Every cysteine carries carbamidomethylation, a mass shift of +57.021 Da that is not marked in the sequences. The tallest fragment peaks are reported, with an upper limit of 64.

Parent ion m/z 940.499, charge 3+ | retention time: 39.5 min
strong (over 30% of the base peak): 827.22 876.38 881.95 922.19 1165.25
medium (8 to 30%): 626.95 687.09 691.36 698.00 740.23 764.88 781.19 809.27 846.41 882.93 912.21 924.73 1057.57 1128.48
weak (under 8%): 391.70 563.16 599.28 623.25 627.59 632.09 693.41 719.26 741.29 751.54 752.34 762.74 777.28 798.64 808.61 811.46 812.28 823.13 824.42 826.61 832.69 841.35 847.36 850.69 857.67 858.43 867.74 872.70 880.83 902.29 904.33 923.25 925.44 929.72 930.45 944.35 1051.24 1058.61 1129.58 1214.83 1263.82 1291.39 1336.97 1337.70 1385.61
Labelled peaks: 719.26 = y6 | 944.35 = y8 +PQ | 1057.57 = y9 +L | 1128.48 = y10 +A | 1165.25 = y20 2+ | 1214.83 = y21 2+ +V | 930.45 = b8 | 626.95 = b11 2+ +HQG | 691.36 = b12 2+ +E | 764.88 = b13 2+ +F | 846.41 = b14 2+ +Y | 881.95 = b15 2+ +A | 912.21 = b8-H2O | 1058.61 = y9 isotope | 1129.58 = y10 isotope
Candidate sequences:
1. DYIVPSRVHQGEFYALPQSPQLFK - very strong, 99%
Chemical formula: C132H195N33O36 | Calculated monoisotopic mass: 2818.4442 Da | Share of listed intensity explained: 45% | Bonds covered: 10 of 23 | Protein: Aspartate--tRNA ligase (aspS, A0A2T5IKC0) | Taxon: Trichococcus patagoniensis | Order not shown by the fragments: D1-I3, P5-V8, H9-G11, P17-Q18, S19-K24

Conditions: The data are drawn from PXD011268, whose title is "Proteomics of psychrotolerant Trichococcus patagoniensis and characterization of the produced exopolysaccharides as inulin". The biological material was derived from Trichococcus patagoniensis. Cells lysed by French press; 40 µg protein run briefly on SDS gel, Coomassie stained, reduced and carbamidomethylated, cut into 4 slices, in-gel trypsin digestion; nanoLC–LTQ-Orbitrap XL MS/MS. Peptides were generated by digestion with trypsin. The peptide ions were fragmented by CID. Fragment m/z values are accurate only to about 0.5.